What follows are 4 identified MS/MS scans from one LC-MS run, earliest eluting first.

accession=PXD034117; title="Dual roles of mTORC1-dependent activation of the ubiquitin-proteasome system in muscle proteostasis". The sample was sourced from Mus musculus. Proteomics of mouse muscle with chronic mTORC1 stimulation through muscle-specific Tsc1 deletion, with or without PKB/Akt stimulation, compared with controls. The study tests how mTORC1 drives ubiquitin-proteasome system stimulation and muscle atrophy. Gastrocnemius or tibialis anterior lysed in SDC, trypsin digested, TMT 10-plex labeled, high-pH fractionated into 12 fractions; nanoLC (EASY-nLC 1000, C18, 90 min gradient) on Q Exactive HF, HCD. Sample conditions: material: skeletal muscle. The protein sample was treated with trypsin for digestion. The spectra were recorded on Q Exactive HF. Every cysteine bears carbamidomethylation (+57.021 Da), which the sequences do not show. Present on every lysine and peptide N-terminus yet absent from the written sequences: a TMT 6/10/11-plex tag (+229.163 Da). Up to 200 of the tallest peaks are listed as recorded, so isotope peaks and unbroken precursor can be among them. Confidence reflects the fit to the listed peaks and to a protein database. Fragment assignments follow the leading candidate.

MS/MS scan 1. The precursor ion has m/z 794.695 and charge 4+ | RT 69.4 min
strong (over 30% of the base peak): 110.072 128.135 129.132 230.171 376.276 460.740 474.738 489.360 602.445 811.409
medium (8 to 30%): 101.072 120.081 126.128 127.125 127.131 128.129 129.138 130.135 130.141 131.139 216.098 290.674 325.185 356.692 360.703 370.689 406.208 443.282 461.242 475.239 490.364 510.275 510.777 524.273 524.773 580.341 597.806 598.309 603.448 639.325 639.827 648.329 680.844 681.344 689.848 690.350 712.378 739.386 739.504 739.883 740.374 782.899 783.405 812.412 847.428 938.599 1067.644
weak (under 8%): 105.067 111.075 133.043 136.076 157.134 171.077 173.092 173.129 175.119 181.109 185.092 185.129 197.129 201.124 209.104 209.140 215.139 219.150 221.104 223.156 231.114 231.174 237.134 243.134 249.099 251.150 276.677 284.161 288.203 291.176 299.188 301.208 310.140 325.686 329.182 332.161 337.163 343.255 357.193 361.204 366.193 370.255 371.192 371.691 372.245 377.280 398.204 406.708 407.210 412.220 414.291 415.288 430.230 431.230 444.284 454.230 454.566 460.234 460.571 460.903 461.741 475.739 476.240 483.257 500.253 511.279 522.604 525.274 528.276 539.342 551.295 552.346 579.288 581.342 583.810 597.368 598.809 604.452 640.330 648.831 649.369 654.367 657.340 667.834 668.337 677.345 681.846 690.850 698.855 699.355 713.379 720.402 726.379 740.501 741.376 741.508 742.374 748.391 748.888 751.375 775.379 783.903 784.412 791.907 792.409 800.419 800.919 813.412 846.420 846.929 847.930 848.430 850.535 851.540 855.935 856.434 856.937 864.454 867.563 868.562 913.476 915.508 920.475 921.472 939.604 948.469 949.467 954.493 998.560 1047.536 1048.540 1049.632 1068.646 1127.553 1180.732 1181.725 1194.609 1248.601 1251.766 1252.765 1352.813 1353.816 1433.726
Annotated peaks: 376.276 y1 +K, 489.360 y2 +L, 602.445 y3 +L, 739.504 y4 +H, 370.255 y4^2, 867.563 y5 +Q, 938.599 y6 +A, 1067.644 y7 +E, 1180.732 y8 +I, 1251.766 y9 +A, 1352.813 y10 +T, 301.208 b1 +A, 372.245 b2 +A, 443.282 b3 +A, 580.341 b4 +H, 290.674 b4^2, 740.374 b5 +C, 370.689 b5^2, 811.409 b6 +A, 406.208 b6^2, 948.469 b7 +H, 474.738 b7^2, 1047.536 b8 +V, 524.273 b8^2, 1194.609 b9 +F, 597.806 b9^2, 648.329 b10^2 +T, 698.855 b11^2 +T, 748.391 b12^2 +V, 791.907 b13^2 +S, 528.276 b13^3, 855.935 b14^2 +Q, 850.535 y5-NH3, 1049.632 y7-H2O, 639.325 b10-H2O^2, 689.848 b11-H2O^2, 739.386 b12-H2O^2, 782.899 b13-H2O^2, 846.929 b14-H2O^2, 847.428 b14-NH3^2, 954.493 b16-NH3^2, 415.288 a3, 552.346 a4, 712.378 a5, 920.475 a7, 157.134 AI-CO internal, 173.092 TA internal, 173.129 TV-CO internal, 181.109 AH-CO internal, 185.129 AI internal, 197.129 IT-H2O internal, 201.124 TV internal, 209.104 AH internal, 209.140 HV-CO internal, 215.139 IT internal, 216.098 SQ internal, 223.156 HL-CO internal, 237.134 HV internal, 243.134 IE internal, 251.150 HL internal, 329.182 SQI internal, 337.163 AQH internal, 430.230 SQIT internal, 101.072 immonium Q, 110.072 immonium H, 120.081 immonium F, 133.043 immonium C(cam), 230.171 tag ion, 126.128 reporter ion, 127.125 reporter ion, 127.131 reporter ion, 128.129 reporter ion, 128.135 reporter ion, 129.132 reporter ion, 129.138 reporter ion, 130.135 reporter ion, 130.141 reporter ion, 131.139 reporter ion, 111.075 immonium H isotope, 231.174 tag ion isotope, 291.176 b4^2 isotope, 371.192 b5^2 isotope, 371.691 b5^2 2nd isotope, 377.280 y1 isotope, 406.708 b6^2 isotope, 407.210 b6^2 2nd isotope, 444.284 b3 isotope, 475.239 b7^2 isotope, 475.739 b7^2 2nd isotope, 476.240 b7^2 3rd isotope, 490.364 y2 isotope, 524.773 b8^2 isotope, 525.274 b8^2 2nd isotope, 581.342 b4 isotope, 598.309 b9^2 isotope, 598.809 b9^2 2nd isotope, 603.448 y3 isotope, 604.452 y3 2nd isotope, 639.827 b10-H2O^2 isotope, 640.330 b10-H2O^2 2nd isotope, 648.831 b10^2 isotope, 690.350 b11-H2O^2 isotope, 690.850 b11-H2O^2 2nd isotope, 699.355 b11^2 isotope, 713.379 a5 isotope, 739.883 b12-H2O^2 isotope, 740.501 y4 isotope, 741.376 b5 isotope, 741.508 y4 2nd isotope, 742.374 b5 2nd isotope, 748.888 b12^2 isotope, 783.405 b13-H2O^2 isotope, 783.903 b13-H2O^2 2nd isotope, 792.409 b13^2 isotope, 812.412 b6 isotope, 813.412 b6 2nd isotope, 847.930 b14-NH3^2 isotope, 848.430 b14-NH3^2 2nd isotope, 851.540 y5-NH3 isotope, 856.434 b14^2 isotope, 856.937 b14^2 2nd isotope, 868.562 y5 isotope, 921.472 a7 isotope, 939.604 y6 isotope, 949.467 b7 isotope, 1048.540 b8 isotope, 1068.646 y7 isotope, 1181.725 y8 isotope, 1252.765 y9 isotope, 1353.816 y10 isotope
Proposed peptide: AAAHCAHVFTTVSQITAIEAQHLLK, probability 0.99

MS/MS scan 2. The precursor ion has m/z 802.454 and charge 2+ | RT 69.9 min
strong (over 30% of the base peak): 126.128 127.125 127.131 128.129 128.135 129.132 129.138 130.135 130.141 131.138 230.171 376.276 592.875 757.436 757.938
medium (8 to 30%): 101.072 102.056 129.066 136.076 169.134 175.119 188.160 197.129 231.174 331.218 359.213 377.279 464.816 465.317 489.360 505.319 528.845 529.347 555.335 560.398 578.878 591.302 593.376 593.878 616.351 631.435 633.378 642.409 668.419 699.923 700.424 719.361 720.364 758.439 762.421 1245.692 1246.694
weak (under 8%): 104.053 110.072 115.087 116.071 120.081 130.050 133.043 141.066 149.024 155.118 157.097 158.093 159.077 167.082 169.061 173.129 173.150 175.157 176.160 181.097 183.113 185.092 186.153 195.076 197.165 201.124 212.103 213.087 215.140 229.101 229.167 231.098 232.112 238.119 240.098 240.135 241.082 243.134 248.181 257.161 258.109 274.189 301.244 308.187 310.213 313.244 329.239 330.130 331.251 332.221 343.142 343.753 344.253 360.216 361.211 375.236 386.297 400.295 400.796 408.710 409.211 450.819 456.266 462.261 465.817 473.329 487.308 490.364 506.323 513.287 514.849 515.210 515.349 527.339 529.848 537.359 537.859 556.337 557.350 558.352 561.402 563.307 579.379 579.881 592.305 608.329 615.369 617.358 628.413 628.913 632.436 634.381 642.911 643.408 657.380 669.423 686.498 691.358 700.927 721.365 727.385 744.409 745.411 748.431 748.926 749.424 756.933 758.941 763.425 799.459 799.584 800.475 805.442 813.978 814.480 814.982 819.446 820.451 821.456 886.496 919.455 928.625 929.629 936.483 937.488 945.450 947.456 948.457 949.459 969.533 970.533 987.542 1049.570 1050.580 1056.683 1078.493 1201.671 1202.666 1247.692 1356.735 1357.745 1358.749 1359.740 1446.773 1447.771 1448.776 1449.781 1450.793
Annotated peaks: 175.119 y1 +R, 274.189 y2 +V, 375.236 y3 +T, 805.442 y7, 936.483 y8 +M, 1049.570 y9 +I, 1245.692 y11 +PV, 359.213 b1 +E, 456.266 b2 +P, 555.335 b3 +V, 668.419 b4 +I, 799.459 b5 +M, 886.496 b6 +S, 987.542 b7 +T, 158.093 y1-NH3, 257.161 y2-NH3, 919.455 y8-NH3, 969.533 b7-H2O, 331.218 a1, 527.339 a3, 102.056 immonium E, 104.053 immonium M, 230.171 tag ion, 126.128 reporter ion, 127.125 reporter ion, 127.131 reporter ion, 128.129 reporter ion, 128.135 reporter ion, 129.132 reporter ion, 129.138 reporter ion, 130.135 reporter ion, 130.141 reporter ion, 131.138 reporter ion, 231.174 tag ion isotope, 332.221 a1 isotope, 360.216 b1 isotope, 556.337 b3 isotope, 669.423 b4 isotope, 937.488 y8 isotope, 970.533 b7-H2O isotope, 1050.580 y9 isotope, 1246.694 y11 isotope, 1247.692 y11 2nd isotope
Proposed peptide: EPVIMSTLETVR, probability 0.90

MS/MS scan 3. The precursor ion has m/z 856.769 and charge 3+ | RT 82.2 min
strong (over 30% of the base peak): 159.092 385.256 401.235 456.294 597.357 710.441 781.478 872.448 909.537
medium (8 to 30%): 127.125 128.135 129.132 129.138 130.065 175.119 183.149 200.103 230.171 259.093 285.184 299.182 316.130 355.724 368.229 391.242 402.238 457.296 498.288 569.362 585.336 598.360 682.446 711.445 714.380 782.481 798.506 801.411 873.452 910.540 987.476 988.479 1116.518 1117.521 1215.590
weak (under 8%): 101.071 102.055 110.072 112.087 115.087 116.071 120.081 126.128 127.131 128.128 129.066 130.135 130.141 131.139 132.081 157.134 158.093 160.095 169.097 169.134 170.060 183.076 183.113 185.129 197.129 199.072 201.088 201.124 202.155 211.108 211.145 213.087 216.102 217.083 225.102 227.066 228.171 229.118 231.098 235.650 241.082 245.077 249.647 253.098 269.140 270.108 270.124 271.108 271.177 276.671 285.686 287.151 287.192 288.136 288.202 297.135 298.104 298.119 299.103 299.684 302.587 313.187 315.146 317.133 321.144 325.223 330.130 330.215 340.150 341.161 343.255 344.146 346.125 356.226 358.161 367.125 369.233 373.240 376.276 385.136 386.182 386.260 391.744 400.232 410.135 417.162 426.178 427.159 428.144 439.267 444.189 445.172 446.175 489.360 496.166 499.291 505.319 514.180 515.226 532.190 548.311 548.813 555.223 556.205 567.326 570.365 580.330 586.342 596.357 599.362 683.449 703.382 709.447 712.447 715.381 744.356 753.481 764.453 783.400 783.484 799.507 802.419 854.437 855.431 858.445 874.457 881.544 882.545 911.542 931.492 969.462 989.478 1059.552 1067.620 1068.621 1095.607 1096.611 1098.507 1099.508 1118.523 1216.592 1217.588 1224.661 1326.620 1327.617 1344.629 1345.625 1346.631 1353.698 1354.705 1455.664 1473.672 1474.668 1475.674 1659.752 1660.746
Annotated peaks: 175.119 y1 +R, 288.202 y2 +L, 385.256 y3 +P, 456.294 y4 +A, 585.336 y5 +E, 714.380 y6 +E, 801.411 y7 +S, 872.448 y8 +A, 987.476 y9 +D, 1116.518 y10 +E, 1215.590 y11 +V, 1344.629 y12 +E, 1473.672 y13 +E, 1659.752 y14 +W, 287.192 b1 +G, 401.235 b2 +N, 498.288 b3 +P, 597.357 b4 +V, 710.441 b5 +I, 781.478 b6 +A, 909.537 b7 +Q, 1095.607 b8 +W, 1224.661 b9 +E, 1353.698 b10 +E, 158.093 y1-NH3, 271.177 y2-NH3, 368.229 y3-NH3, 439.267 y4-NH3, 567.326 y5-H2O, 783.400 y7-H2O, 854.437 y8-H2O, 969.462 y9-H2O, 1098.507 y10-H2O, 1326.620 y12-H2O, 1455.664 y13-H2O, 580.330 b4-NH3, 764.453 b6-NH3, 373.240 a2, 569.362 a4, 682.446 a5, 753.481 a6, 881.544 a7, 1067.620 a8, 157.134 IA-CO internal, 169.097 AP internal, 169.134 PV-CO internal, 183.076 EA-H2O internal, 183.149 PL-CO internal, 185.129 IA internal, 197.129 PV internal, 199.072 SE-H2O internal, 200.103 AQ internal, 201.088 EA internal, 201.124 EV-CO internal, 211.108 EV-H2O internal, 211.145 PL internal, 217.083 SE internal, 227.066 ED-H2O internal, 229.118 EV internal, 231.098 EE-CO internal, 241.082 EE-H2O internal, 245.077 ED internal, 259.093 EE internal, 287.151 QW-CO internal, 288.136 WE-CO internal, 298.119 WE-H2O internal, 313.187 IAQ internal, 315.146 QW internal, 316.130 WE internal, 330.130 EEA internal, 340.150 EEV-H2O internal, 344.146 VED internal, 346.125 SEE internal, 358.161 EEV internal, 386.182 AQW internal, 417.162 ASEE internal, 426.178 QWE-H2O internal, 427.159 WEE-H2O internal, 444.189 QWE internal, 445.172 WEE internal, 515.226 AQWE internal, 101.071 immonium Q, 102.055 immonium E, 112.087 immonium R-NH3, 159.092 immonium W, 230.171 tag ion, 126.128 reporter ion, 127.125 reporter ion, 127.131 reporter ion, 128.128 reporter ion, 128.135 reporter ion, 129.132 reporter ion, 129.138 reporter ion, 130.135 reporter ion, 130.141 reporter ion, 131.139 reporter ion, 160.095 immonium W isotope, 317.133 WE internal isotope, 369.233 y3-NH3 isotope, 386.260 y3 isotope, 402.238 b2 isotope, 446.175 WEE internal isotope, 457.296 y4 isotope, 499.291 b3 isotope, 570.365 a4 isotope, 586.342 y5 isotope, 598.360 b4 isotope, 599.362 b4 2nd isotope, 683.449 a5 isotope, 711.445 b5 isotope, 712.447 b5 2nd isotope, 715.381 y6 isotope, 782.481 b6 isotope, 783.484 b6 2nd isotope, 802.419 y7 isotope, 873.452 y8 isotope, 874.457 y8 2nd isotope, 882.545 a7 isotope, 910.540 b7 isotope, 911.542 b7 2nd isotope, 988.479 y9 isotope, 989.478 y9 2nd isotope, 1068.621 a8 isotope, 1096.611 b8 isotope, 1099.508 y10-H2O isotope, 1117.521 y10 isotope, 1118.523 y10 2nd isotope, 1216.592 y11 isotope, 1217.588 y11 2nd isotope, 1327.617 y12-H2O isotope, 1345.625 y12 isotope, 1346.631 y12 2nd isotope, 1354.705 b10 isotope, 1474.668 y13 isotope, 1475.674 y13 2nd isotope, 1660.746 y14 isotope
Proposed peptide: GNPVIAQWEEVEDASEEAPLR, probability 0.99

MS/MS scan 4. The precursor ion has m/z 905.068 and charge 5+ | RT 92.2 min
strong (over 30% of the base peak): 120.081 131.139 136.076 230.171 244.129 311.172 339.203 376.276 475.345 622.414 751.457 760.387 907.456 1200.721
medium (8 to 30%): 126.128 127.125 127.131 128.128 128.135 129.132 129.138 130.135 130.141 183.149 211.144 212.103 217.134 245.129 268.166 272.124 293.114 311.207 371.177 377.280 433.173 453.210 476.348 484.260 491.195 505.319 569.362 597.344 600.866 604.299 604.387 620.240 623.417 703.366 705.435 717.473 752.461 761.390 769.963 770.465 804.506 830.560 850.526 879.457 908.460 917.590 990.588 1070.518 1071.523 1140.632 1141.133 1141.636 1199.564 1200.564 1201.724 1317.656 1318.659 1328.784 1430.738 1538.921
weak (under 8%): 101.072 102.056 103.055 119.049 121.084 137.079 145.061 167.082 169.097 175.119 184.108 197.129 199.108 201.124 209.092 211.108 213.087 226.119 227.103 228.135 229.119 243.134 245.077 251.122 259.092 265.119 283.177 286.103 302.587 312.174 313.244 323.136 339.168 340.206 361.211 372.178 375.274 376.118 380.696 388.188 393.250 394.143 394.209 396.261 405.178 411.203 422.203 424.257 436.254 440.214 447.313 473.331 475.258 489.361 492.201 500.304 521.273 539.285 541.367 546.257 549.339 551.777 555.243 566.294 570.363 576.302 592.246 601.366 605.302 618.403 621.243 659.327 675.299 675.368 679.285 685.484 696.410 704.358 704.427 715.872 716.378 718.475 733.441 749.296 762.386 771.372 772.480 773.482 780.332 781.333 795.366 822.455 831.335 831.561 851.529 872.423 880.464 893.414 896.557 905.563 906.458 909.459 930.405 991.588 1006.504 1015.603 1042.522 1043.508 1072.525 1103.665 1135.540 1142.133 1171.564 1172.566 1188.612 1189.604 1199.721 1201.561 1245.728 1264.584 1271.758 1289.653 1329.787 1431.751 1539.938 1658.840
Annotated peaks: 376.276 y1 +K, 475.345 y2 +V, 622.414 y3 +F, 751.457 y4 +E, 850.526 y5 +V, 1140.632 y15^2, 361.211 b1 +M, 475.258 b2 +N, 604.299 b3 +E, 703.366 b4 +V, 760.387 b5 +G, 907.456 b6 +F, 1070.518 b7 +Y, 1199.564 b8 +E, 733.441 y4-H2O, 576.302 a3, 675.368 a4, 879.457 a6, 1042.522 a7, 1171.564 a8, 311.172 PNV internal, 372.178 EEL internal, 376.118 MDE internal, 394.143 FMD internal, 424.257 PNVI internal, 440.214 EPNV internal, 491.195 PFMD internal, 569.362 PNK internal, 620.240 PFMDE internal, 749.296 PYTEEE internal, 102.056 immonium E, 120.081 immonium F, 136.076 immonium Y, 230.171 tag ion, 126.128 reporter ion, 127.125 reporter ion, 127.131 reporter ion, 128.128 reporter ion, 128.135 reporter ion, 129.132 reporter ion, 129.138 reporter ion, 130.135 reporter ion, 130.141 reporter ion, 131.139 reporter ion, 121.084 immonium F isotope, 137.079 immonium Y isotope, 312.174 PNV internal isotope, 377.280 y1 isotope, 476.348 y2 isotope, 492.201 PFMD internal isotope, 570.363 PNK internal isotope, 605.302 b3 isotope, 621.243 PFMDE internal isotope, 623.417 y3 isotope, 752.461 y4 isotope, 761.390 b5 isotope, 762.386 b5 2nd isotope, 851.529 y5 isotope, 880.464 a6 isotope, 908.460 b6 isotope, 909.459 b6 2nd isotope, 1071.523 b7 isotope, 1072.525 b7 2nd isotope, 1141.133 y15^2 isotope, 1141.636 y15^2 2nd isotope, 1142.133 y15^2 3rd isotope, 1172.566 a8 isotope, 1200.564 b8 isotope, 1201.561 b8 2nd isotope
Proposed peptide: MNEVGFYEPFMDEPNVIPNKPYTEEELVEFVK, probability 0.90